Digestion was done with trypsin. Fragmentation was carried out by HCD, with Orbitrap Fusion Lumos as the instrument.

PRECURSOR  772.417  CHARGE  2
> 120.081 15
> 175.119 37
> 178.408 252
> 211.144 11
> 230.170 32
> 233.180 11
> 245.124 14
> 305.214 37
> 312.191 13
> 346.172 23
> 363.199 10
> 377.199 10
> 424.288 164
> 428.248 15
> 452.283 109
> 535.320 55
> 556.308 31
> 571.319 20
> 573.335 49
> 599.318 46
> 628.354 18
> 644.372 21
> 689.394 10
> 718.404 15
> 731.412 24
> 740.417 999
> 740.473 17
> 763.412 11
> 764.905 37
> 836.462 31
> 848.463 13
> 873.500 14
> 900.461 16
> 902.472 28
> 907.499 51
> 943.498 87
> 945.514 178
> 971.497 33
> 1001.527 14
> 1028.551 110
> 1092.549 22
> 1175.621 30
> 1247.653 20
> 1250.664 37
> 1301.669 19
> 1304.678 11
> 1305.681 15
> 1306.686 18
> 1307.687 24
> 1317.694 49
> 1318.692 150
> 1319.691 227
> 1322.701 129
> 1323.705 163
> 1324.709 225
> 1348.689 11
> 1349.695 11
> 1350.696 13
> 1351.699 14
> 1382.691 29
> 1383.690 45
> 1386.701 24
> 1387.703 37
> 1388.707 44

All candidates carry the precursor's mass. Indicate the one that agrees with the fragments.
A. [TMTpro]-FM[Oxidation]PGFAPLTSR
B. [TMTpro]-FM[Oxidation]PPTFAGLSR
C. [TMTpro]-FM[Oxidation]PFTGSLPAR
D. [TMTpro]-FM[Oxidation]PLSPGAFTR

Choose A, [TMTpro]-FM[Oxidation]PGFAPLTSR.

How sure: secure, 99%
Fragment matches:
740.417 → prec-CH4SO++
945.514 → y9
424.288 → a1
1028.551 → y10-CH4SO
452.283 → b1
943.498 → a6
535.320 → b2-CH4SO
907.499 → b6-CH4SO
573.335 → y5
599.318 → b2
305.214 → whole tag
175.119 → y1
971.497 → b6
556.308 → y5-NH3
836.462 → b5-CH4SO
346.172 → y3-NH3
1092.549 → y10
644.372 → y6
571.319 → a2
900.461 → b5
120.081 → immonium F
245.124 → y2-NH3
1351.699 → b10-H2O
312.191 → PLT internal
848.463 → y8
763.412 → prec-H2O++
363.199 → y3
689.394 → b4-CH4SO